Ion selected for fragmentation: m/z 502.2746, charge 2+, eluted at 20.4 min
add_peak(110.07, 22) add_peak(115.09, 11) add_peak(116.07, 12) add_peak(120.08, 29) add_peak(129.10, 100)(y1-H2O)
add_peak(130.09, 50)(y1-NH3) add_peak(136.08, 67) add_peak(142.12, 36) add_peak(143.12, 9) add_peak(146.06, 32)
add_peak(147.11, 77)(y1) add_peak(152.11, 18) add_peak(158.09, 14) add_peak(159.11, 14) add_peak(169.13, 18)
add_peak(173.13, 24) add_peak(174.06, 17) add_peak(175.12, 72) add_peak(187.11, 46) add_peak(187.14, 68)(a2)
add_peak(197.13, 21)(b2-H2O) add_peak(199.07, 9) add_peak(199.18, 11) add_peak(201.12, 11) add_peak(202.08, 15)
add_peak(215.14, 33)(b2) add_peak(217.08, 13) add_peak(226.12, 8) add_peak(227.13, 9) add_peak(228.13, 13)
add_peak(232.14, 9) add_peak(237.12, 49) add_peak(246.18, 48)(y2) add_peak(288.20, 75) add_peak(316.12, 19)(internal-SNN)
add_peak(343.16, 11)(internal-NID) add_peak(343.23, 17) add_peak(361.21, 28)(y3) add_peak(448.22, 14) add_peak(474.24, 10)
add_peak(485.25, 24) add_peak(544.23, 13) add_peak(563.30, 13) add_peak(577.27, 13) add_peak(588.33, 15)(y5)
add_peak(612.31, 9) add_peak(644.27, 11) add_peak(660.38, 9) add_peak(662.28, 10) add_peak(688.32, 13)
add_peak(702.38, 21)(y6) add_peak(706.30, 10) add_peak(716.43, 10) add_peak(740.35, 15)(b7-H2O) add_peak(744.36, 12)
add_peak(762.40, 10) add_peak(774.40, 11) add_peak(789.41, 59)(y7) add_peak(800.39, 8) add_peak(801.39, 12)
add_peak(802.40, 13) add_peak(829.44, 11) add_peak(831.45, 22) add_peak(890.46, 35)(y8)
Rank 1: LTSNNIDVK
How sure: 99%
Close rivals: none
Mods: none
Chemical formula: C42H74N12O16
Precursor mass error: +0.1 ppm
Backbone bonds with an ion: 7 of 8
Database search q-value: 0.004
Source protein: Apolipoprotein D (APOD, P05090)
Termini: one end was not made by the enzyme

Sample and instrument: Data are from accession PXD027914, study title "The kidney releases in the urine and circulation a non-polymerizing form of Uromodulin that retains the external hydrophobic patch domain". Source species: Homo sapiens. Sample conditions: material: urine; method: Orbitrap Exploris 480, FAIMS 3 compensation voltages, 180 min gradient. Proteolysis was carried out with trypsin. Fragmentation type: HCD.